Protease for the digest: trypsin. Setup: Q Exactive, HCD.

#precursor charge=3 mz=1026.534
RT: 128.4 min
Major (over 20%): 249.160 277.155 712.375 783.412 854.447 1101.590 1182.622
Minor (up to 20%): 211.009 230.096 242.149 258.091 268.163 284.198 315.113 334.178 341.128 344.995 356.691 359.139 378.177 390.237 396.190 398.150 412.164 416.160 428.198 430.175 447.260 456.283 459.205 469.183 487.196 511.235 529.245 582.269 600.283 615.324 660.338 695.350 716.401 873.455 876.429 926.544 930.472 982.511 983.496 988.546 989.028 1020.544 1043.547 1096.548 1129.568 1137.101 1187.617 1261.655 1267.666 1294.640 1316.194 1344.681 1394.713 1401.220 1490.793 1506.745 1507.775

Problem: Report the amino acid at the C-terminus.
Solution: Arginine (R).

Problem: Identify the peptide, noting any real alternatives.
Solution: LYLGPC[Carbamidomethyl]TAPEAQLRLPDSLQAAPPSANAR, 0.99

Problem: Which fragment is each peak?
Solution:
| m/z | ion |
|---|---|
| 230.096 | internal PC[Carbamidomethyl]-CO |
| 242.149 | internal QL |
| 249.160 | a2 |
| 258.091 | internal PC[Carbamidomethyl] |
| 268.163 | internal LGP |
| 277.155 | b2 |
| 315.113 | internal GPC[Carbamidomethyl] |
| 334.178 | internal YLG |
| 341.128 | internal PC[Carbamidomethyl]T-H2O |
| 356.691 | y7 2+ |
| 359.139 | internal PC[Carbamidomethyl]T |
| 390.237 | b3 |
| 416.160 | internal GPC[Carbamidomethyl]T |
| 428.198 | internal LGPC[Carbamidomethyl] |
| 430.175 | internal PC[Carbamidomethyl]TA |
| 447.260 | b4 |
| 615.324 | y6 |
| 695.350 | y7-NH3 |
| 712.375 | y7 |
| 783.412 | y8 |
| 854.447 | y9 |
| 876.429 | b8 |
| 982.511 | y10 |
| 983.496 | b18-NH3 2+ |
| 988.546 | y19 2+ |
| 1020.544 | prec-H2O 3+ |
| 1101.590 | y21 2+ |
| 1137.101 | y22 2+ |
| 1182.622 | y12 |
| 1187.617 | y23 2+ |
| 1267.666 | y24 2+ |
| 1316.194 | y25 2+ |
| 1344.681 | y26 2+ |
| 1394.713 | y14 |
| 1401.220 | y27 2+ |
| 1507.775 | y15 |

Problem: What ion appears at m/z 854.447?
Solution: Ion y9 is the peak at m/z 854.447: the last 9 residues (AAPPSANAR), charge 1+.

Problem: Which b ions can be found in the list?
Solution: b2, b3, b4 and b8.

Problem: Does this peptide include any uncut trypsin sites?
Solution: Number missed: 1, directly after R14.